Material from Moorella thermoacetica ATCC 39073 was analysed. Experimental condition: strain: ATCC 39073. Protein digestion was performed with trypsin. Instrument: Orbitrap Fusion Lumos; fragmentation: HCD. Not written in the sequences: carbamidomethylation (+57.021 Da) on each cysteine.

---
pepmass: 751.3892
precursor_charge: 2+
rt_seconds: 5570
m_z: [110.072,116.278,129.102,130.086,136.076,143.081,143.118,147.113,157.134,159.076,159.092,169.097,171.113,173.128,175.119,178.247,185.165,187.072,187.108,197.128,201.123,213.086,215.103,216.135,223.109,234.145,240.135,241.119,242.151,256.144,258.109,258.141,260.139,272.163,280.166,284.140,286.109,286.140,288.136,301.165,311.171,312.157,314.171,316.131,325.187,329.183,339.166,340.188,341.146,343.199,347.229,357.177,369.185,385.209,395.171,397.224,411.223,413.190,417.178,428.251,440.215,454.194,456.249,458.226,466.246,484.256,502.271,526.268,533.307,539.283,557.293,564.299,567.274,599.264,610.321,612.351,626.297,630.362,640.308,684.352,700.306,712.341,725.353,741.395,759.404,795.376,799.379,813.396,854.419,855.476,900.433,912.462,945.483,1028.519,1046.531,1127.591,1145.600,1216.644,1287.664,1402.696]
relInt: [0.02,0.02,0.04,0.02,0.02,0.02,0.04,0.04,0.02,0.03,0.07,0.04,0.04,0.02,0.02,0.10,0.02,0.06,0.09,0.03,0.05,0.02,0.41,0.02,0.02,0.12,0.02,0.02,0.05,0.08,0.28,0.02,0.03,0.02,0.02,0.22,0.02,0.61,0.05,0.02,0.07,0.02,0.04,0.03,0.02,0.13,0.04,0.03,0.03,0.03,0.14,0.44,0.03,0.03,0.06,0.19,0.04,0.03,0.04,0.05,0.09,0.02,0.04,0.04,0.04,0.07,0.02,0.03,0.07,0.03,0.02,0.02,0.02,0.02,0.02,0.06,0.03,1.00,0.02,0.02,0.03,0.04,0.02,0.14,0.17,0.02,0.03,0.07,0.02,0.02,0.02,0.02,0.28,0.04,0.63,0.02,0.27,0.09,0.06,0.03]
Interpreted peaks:
630.362,y5+
1046.531,y8+
286.140,b3+
357.177,b4+
215.103,b2+
945.483,y7+
258.109,int(DAA)
1145.600,y9+
284.140,int(PW)
397.224,int(PWL)
759.404,y6+
347.229,y3+
741.395,y6-H2O+
329.183,a4+
234.145,y2+
1216.644,y10+
187.108,a2+
256.144,int(PW-CO)
484.256,int(PWLS)
533.307,y4+
159.092,imm. W
187.072,int(DA)
612.351,y5-H2O+
1287.664,y11+
201.123,int(VT)
428.251,a5+
288.136,int(TW)
242.151,int(AAV)
143.118,int(AV-CO)
339.166,b4-H2O+
417.178,int(TWE)
456.249,b5+
1028.519,y8-H2O+
129.102,y1-H2O+
147.113,y1+
171.113,int(AV)
539.283,b6-H2O+
159.076,int(DA-CO)
316.131,int(WE)
343.199,int(AAVT)
260.139,int(TW-CO)
526.268,int(EPWL)
1402.696,y12+
130.086,y1-NH3+
564.299,y9-H2O++
143.081,int(AA)
1127.591,y9-H2O+
173.128,int(VT-CO)
216.135,y2-H2O+
557.293,b6+
599.264,int(WEPW)
What it could be:
- VDAAVTWEPWLSK, 99%
Modifications: none
Theoretical neutral mass: 1500.7613 Da
Bonds covered: 12 of 12
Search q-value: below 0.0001
Observed mass: 1500.764 Da